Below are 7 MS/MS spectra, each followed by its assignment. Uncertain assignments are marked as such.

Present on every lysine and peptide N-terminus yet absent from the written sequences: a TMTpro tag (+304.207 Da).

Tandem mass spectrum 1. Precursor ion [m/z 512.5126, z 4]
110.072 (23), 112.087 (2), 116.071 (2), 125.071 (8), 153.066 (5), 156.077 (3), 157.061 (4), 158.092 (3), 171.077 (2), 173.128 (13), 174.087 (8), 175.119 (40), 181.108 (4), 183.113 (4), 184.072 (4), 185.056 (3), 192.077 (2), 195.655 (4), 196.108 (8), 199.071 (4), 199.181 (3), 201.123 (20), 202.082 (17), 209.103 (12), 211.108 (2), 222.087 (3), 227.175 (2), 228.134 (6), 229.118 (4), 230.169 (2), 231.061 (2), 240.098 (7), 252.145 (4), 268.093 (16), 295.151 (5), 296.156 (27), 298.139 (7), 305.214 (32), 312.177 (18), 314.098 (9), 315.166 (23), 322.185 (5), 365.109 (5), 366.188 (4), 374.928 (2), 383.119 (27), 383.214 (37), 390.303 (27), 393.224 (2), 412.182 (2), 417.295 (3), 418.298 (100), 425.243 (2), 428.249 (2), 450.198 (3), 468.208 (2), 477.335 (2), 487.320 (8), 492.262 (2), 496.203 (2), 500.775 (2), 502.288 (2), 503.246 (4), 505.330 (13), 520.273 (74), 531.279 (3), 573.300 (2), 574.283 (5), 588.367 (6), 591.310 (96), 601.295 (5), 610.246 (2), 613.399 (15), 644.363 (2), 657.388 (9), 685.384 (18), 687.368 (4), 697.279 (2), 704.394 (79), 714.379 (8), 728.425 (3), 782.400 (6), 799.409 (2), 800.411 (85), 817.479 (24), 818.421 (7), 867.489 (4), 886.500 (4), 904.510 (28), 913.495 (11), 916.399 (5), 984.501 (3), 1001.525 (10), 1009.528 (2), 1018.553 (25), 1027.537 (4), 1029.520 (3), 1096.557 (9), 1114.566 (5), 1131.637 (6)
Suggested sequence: LST(ph)DDLNSLIAHAHR
How sure: highly likely
Other contenders: LS(ph)TDDLNSLIAHAHR - less likely
These differ only in where the modification sits.
Formula: C78[13C]7H141N24[15N]2O30P
Matched intensity: 71%
From protein: MICOS complex subunit MIC60 (IMMT, Q16891)
Protein positions: 396-410
What each peak is, assuming the first:
  175.12 y1
  312.18 y2
  383.21 y3
  520.27 y4
  591.31 y5
  296.16 y5 2+
  704.39 y6
  817.48 y7
  904.51 y8
  1018.55 y9
  1131.64 y10
  418.30 b1
  505.33 b2
  916.40 b5
  158.09 y1-NH3
  295.15 y2-NH3
  366.19 y3-NH3
  503.25 y4-NH3
  574.28 y5-NH3
  687.37 y6-NH3
  886.50 y8-H2O
  1001.53 y9-NH3
  500.78 y9-H2O 2+
  487.32 b2-H2O
  588.37 b3-H3PO4
  818.42 b5-H3PO4
  390.30 a1
  477.34 a2
  173.13 int(SL-CO)
  174.09 int(NS-CO)
  181.11 int(AH-CO)
  183.11 int(SL-H2O)
  184.07 int(NS-H2O)
  199.18 int(LI-CO)
  201.12 int(SL)
  202.08 int(NS)
  209.10 int(AH)
  227.18 int(LI)
  228.13 int(LN)
  229.12 int(DL)
  231.06 int(DD)
  315.17 int(LNS)
  322.19 int(IAH)
  393.22 int(IAHA)
  428.25 int(LNSL)
  110.07 H immonium
  112.09 R-NH3 immonium
  305.21 intact tag

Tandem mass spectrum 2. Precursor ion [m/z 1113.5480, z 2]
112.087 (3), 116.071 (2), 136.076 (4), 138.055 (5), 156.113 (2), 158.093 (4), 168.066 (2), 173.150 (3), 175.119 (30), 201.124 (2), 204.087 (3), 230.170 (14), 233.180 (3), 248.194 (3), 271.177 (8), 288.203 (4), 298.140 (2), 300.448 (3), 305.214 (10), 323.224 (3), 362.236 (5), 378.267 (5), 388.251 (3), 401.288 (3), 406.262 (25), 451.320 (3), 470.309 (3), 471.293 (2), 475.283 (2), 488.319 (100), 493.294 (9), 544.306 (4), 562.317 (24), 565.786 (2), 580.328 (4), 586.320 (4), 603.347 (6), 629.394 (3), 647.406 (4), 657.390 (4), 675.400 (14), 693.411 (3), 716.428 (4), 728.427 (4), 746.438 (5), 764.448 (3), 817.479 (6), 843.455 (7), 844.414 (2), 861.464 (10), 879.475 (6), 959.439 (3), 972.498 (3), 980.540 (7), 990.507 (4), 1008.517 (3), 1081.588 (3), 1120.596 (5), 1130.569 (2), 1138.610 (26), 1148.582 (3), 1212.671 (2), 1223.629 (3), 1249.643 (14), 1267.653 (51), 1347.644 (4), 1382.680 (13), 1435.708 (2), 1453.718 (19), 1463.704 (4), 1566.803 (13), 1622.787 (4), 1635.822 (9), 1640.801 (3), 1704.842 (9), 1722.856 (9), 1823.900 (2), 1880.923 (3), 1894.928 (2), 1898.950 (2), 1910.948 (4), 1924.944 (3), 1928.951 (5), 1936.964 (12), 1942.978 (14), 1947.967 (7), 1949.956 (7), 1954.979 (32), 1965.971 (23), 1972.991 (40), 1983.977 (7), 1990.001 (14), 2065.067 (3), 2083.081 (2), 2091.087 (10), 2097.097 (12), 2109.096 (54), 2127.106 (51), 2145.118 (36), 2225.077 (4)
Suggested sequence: TSS(ph)IADEGTYTLDSILR
How sure: almost certain
Formula: C86[13C]7H154N21[15N]2O37P
Matched intensity: 49%
From protein: Unconventional myosin-Va (MYO5A, Q9Y4I1)
Protein positions: 1650-1666
What each peak is:
  175.12 y1
  288.20 y2
  401.29 y3
  488.32 y4
  603.35 y5
  716.43 y6
  817.48 y7
  980.54 y8
  1081.59 y9
  1138.61 y10
  1267.65 y11
  1382.68 y12
  1453.72 y13
  1566.80 y14
  406.26 b1
  493.29 b2
  844.41 b5
  959.44 b6
  158.09 y1-NH3
  271.18 y2-NH3
  470.31 y4-H2O
  471.29 y4-NH3
  586.32 y5-NH3
  1120.60 y10-H2O
  1249.64 y11-H2O
  1435.71 y13-H2O
  1635.82 y15-H3PO4
  1722.86 y16-H3PO4
  475.28 b2-H2O
  562.32 b3-H3PO4
  675.40 b4-H3PO4
  746.44 b5-H3PO4
  861.46 b6-H3PO4
  990.51 b7-H3PO4
  1148.58 b9-H3PO4
  1640.80 b13-H3PO4
  378.27 a1
  201.12 int(SI)
  112.09 R-NH3 immonium
  136.08 Y immonium
  305.21 intact tag

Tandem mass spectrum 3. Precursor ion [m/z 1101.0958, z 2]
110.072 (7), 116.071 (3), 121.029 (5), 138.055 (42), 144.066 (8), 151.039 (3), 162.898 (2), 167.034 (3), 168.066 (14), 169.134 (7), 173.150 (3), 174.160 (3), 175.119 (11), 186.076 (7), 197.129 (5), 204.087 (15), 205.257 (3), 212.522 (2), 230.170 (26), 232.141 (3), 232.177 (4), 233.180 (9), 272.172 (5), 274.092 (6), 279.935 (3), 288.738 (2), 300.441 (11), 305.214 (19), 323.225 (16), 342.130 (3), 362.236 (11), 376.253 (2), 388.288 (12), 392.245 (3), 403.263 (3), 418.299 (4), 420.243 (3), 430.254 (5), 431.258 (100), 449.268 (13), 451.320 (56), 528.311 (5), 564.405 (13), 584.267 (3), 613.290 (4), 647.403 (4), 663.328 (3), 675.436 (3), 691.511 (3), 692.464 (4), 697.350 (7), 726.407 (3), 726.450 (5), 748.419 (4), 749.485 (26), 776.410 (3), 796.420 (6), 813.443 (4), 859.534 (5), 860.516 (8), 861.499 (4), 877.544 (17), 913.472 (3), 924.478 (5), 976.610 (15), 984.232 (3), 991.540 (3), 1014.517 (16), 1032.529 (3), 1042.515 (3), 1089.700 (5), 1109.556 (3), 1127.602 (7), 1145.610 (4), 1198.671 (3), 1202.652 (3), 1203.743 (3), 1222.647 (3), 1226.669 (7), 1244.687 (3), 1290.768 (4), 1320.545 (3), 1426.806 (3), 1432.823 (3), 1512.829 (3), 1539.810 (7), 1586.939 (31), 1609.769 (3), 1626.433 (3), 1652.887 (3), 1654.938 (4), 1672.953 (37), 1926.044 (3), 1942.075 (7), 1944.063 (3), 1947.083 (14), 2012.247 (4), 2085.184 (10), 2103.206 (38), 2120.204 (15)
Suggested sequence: GS(ph)PPTSSNIVQGQIK
How sure: about even
Other contenders: GSPPTS(ph)SNIVQGQIK - less likely; GSPPT(ph)SSNIVQGQIK - less likely
These differ only in where the modification sits.
From protein: WD repeat-containing protein 7 (WDR7, Q9Y4E6)
Protein positions: 934-948
What each peak is, assuming the first:
  451.32 y1
  564.41 y2
  692.46 y3
  749.49 y4
  877.54 y5
  976.61 y6
  1089.70 y7
  1203.74 y8
  1290.77 y9
  1672.95 y13
  362.24 b1
  675.44 y3-NH3
  860.52 y5-NH3
  1654.94 y13-H2O
  431.26 b2-H3PO4
  528.31 b3-H3PO4
  726.41 b5-H3PO4
  813.44 b6-H3PO4
  1014.52 b8-H3PO4
  1127.60 b9-H3PO4
  1226.67 b10-H3PO4
  1539.81 b13-H3PO4
  1652.89 b14-H3PO4
  584.27 int(PPTSSN)
  305.21 intact tag

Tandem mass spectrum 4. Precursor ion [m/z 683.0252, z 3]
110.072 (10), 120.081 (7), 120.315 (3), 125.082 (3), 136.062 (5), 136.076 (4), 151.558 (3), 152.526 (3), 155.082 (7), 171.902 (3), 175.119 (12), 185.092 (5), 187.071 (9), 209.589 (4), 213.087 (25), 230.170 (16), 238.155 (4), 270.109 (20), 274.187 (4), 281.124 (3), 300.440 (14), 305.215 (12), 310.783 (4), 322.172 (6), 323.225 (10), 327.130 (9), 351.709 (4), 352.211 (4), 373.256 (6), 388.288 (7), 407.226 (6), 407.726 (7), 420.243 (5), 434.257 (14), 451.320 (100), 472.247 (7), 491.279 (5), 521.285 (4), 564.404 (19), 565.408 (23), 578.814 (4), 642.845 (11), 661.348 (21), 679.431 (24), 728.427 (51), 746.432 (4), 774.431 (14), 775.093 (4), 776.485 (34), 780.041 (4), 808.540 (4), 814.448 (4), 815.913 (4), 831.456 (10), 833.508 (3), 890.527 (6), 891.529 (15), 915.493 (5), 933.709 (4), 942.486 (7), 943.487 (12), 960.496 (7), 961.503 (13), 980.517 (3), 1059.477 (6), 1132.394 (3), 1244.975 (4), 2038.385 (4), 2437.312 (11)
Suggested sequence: EGTS(ph)LGEVGGPDLK
How sure: more likely than not
Other contenders: EGT(ph)SLGEVGGPDLK - less likely
These differ only in where the modification sits.
From protein: Nidogen-2 (NID2, Q14112)
Protein positions: 367-380
What each peak is, assuming the first:
  451.32 y1
  564.40 y2
  679.43 y3
  776.49 y4
  833.51 y5
  890.53 y6
  434.26 b1
  491.28 b2
  661.35 b4-H3PO4
  774.43 b5-H3PO4
  831.46 b6-H3PO4
  960.50 b7-H3PO4
  270.11 int(GPD)
  327.13 int(GGPD)
  305.22 intact tag

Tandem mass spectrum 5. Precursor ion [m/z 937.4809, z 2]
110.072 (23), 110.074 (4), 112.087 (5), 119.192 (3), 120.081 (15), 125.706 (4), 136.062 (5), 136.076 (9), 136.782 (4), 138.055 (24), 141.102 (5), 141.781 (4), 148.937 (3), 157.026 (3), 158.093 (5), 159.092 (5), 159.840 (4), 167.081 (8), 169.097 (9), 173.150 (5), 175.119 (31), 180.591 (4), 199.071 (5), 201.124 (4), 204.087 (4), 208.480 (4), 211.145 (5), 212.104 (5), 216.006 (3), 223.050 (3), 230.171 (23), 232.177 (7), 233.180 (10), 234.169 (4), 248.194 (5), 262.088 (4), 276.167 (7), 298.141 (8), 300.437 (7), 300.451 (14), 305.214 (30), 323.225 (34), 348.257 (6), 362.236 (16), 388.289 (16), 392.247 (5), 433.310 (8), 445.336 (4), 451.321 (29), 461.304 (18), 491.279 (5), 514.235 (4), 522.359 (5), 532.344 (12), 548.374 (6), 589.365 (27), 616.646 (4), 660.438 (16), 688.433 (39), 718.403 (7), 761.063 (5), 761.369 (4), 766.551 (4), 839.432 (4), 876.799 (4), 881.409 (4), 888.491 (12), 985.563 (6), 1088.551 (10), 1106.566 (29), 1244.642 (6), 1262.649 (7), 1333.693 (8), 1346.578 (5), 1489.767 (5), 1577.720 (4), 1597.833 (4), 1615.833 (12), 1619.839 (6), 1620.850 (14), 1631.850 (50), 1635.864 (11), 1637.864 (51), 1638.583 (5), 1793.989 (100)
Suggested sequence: GVAGVPAEFS(ph)IWTR
How sure: highly likely
Formula: C77[13C]7H130N19[15N]2O25P
Matched intensity: 29%
From protein: Filamin-C (FLNC, Q14315)
Protein positions: 2327-2340
What each peak is:
  175.12 y1
  276.17 y2
  362.24 b1
  461.30 b2
  532.34 b3
  589.37 b4
  688.43 b5
  985.56 b8
  158.09 y1-NH3
  1088.55 y9-H3PO4
  1244.64 y11-H3PO4
  433.31 a2
  660.44 a5
  888.49 prec-H3PO4 2+
  298.14 int(PAE)
  112.09 R-NH3 immonium
  120.08 F immonium
  159.09 W immonium
  305.21 intact tag

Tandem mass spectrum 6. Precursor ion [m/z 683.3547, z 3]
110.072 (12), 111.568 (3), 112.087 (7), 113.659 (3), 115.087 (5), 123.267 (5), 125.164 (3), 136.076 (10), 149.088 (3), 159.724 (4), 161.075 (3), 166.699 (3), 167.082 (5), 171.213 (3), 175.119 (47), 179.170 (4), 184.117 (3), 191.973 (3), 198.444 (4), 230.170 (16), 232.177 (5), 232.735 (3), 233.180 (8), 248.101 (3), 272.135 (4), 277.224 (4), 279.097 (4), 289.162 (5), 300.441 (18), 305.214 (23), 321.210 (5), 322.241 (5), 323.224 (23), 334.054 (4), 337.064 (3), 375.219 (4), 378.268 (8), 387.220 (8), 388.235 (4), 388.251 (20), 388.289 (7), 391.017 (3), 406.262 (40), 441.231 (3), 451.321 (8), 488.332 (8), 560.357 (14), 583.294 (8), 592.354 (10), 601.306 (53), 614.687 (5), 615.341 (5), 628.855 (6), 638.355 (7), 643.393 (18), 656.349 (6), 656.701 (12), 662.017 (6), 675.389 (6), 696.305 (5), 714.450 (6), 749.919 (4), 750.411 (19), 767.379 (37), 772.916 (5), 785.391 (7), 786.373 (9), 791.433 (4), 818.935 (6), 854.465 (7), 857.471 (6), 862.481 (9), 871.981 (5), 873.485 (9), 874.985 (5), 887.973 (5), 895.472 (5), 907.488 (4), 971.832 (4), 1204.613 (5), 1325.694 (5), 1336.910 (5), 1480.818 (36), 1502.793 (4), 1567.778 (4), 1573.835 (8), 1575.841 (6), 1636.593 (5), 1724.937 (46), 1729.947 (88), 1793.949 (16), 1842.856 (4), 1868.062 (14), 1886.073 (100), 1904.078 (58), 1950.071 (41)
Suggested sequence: TPTM(ox)KPS(ph)PSQNR
How sure: almost certain
Formula: C71[13C]14H145N20[15N]4O29PS
Matched intensity: 22%
From protein: Striated muscle preferentially expressed protein kinase (SPEG, Q15772)
Protein positions: 847-858
What each peak is:
  175.12 y1
  289.16 y2
  601.31 y5
  406.26 b1
  592.35 b5 2+
  272.14 y2-NH3
  583.29 y5-H2O
  767.38 y7-H3PO4
  675.39 b7-H3PO4 2+
  378.27 a1
  112.09 R-NH3 immonium
  305.21 intact tag

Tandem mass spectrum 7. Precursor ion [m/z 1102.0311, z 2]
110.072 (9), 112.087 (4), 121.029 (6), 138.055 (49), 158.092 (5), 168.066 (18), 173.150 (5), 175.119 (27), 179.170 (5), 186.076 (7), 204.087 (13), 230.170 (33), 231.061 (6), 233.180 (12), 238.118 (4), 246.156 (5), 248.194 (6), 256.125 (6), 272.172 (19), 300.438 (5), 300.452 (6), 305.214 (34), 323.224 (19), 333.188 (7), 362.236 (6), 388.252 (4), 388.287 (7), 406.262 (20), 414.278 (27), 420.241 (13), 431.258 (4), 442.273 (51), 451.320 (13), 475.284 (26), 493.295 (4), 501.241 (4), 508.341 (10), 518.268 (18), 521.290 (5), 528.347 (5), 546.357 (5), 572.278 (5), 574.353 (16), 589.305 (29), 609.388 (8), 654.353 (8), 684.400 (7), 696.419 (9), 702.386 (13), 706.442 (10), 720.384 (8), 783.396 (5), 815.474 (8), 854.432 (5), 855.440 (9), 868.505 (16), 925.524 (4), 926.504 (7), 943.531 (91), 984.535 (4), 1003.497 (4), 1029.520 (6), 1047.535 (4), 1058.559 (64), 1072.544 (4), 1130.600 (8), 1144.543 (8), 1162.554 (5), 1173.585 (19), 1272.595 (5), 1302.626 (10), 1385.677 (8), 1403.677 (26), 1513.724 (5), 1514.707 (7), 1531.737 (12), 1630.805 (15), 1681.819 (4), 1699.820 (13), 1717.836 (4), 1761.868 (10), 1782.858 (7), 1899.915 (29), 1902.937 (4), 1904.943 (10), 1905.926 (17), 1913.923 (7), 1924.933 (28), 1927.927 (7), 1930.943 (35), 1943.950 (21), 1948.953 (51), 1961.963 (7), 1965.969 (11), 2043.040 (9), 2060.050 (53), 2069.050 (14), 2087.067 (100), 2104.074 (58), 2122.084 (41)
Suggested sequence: TS(ph)VQTEDDQLIAGQSAR
How sure: almost certain
Formula: C81[13C]7H149N24[15N]2O37P
Matched intensity: 33%
What each peak is:
  175.12 y1
  246.16 y2
  333.19 y3
  518.27 y5
  589.31 y6
  702.39 y7
  815.47 y8
  943.53 y9
  1058.56 y10
  1173.59 y11
  1302.63 y12
  1403.68 y13
  1531.74 y14
  1630.81 y15
  406.26 b1
  158.09 y1-NH3
  501.24 y5-NH3
  572.28 y6-NH3
  925.52 y9-H2O
  926.50 y9-NH3
  1385.68 y13-H2O
  1513.72 y14-H2O
  1514.71 y14-NH3
  1699.82 y16-H3PO4
  475.28 b2-H3PO4
  574.35 b3-H3PO4
  1047.54 b7-H3PO4
  1162.55 b8-H3PO4
  112.09 R-NH3 immonium
  305.21 intact tag

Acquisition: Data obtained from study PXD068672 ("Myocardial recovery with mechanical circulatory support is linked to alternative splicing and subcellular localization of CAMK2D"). Origin (species): Homo sapiens. The study looks for molecular signatures of myocardial recovery after left ventricular assist device (LVAD) support in heart failure. Paired pre- and post-LVAD left ventricular samples from responders and non-responders, plus non-failing control hearts, were profiled by TMTpro quantitative proteomics and phosphoproteomics. The peptides result from digestion with trypsin. Instrument for these spectra: Q Exactive HF-X. Note that fragments of known charge are reported as if singly charged.